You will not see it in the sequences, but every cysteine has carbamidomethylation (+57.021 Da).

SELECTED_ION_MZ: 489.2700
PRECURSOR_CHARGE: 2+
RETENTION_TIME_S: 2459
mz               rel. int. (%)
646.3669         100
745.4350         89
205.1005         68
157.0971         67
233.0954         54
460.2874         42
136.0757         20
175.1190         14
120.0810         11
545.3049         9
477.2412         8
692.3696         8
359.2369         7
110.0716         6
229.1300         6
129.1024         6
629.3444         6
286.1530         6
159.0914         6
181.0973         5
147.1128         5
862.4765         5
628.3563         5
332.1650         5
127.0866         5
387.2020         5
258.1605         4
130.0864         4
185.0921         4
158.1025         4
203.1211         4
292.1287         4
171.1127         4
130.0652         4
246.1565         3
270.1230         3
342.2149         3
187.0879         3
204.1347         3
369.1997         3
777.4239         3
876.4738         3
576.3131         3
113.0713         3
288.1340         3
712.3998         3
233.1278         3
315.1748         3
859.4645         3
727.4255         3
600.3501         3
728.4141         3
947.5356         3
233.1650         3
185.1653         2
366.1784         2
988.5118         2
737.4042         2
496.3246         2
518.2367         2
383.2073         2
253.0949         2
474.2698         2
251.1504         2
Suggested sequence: TMVWTIAR [strong]
Mods: none
Calculated monoisotopic mass: 976.5164 Da
Precursor error: +9.2 ppm
Explained intensity: 65%
Protein: Vasoactive intestinal polypeptide receptor 1 (VIPR1, P32241)
Protein positions: 270-277
Species: Homo sapiens
Stretches of unproven order: none
Annotation:
m/z 175.12: y1+
m/z 246.16: y2+
m/z 359.24: y3+
m/z 460.29: y4+
m/z 646.37: y5+
m/z 745.44: y6+
m/z 876.47: y7+
m/z 233.10: b2+
m/z 332.17: b3+
m/z 229.13: y2-NH3+
m/z 342.21: y3-NH3+
m/z 628.36: y5-H2O+
m/z 629.34: y5-NH3+
m/z 315.17: y5-NH3++
m/z 727.43: y6-H2O+
m/z 728.41: y6-NH3+
m/z 205.10: a2+
m/z 258.16: internal VW-CO
m/z 270.12: internal WT-H2O
m/z 286.15: internal VW
m/z 288.13: internal WT
m/z 387.20: internal VWT
m/z 159.09: imm W

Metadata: Source organism: Homo sapiens. The experiment used HCD for fragmentation.